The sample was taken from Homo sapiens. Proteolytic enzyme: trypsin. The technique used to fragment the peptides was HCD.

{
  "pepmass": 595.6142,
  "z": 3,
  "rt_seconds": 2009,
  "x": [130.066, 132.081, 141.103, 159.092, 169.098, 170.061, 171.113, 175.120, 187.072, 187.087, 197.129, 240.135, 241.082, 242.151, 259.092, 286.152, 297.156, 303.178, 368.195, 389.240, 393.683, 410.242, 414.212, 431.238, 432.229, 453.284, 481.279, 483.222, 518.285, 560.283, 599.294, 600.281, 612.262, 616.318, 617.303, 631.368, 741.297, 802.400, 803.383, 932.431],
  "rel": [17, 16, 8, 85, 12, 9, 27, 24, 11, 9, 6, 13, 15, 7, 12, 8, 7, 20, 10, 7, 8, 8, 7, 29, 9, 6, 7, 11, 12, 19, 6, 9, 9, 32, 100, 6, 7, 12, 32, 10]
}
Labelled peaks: 175.120 -> y1 | 303.178 -> y2 | 431.238 -> y3 | 560.283 -> y4 | 617.303 -> y5 | 803.383 -> y6 | 932.431 -> y7 | 171.113 -> b2 | 242.151 -> b3 | 410.242 -> b5 | 481.279 -> b6 | 286.152 -> y2-NH3 | 414.212 -> y3-NH3 | 600.281 -> y5-NH3 | 393.683 -> y6-NH3^2 | 453.284 -> a6 | 141.103 -> internal AP-CO | 169.098 -> internal AP | 187.072 -> internal GE | 240.135 -> internal APA | 241.082 -> internal EE-H2O | 259.092 -> internal EE | 297.156 -> internal GAPA | 483.222 -> internal PAAGGE | 159.092 -> Imm-W
Possible identities:
1. LGAPAAGGEEEWGQ[Deamidated]QQR (85%)
2. LGAPAAGGEEEWGQQ[Deamidated]QR (10%)
Too few site-determining ions to place the modification firmly.
Elemental formula: C75H113N23O28; Share of listed intensity explained: 75%; Backbone bonds with an ion: 11 of 16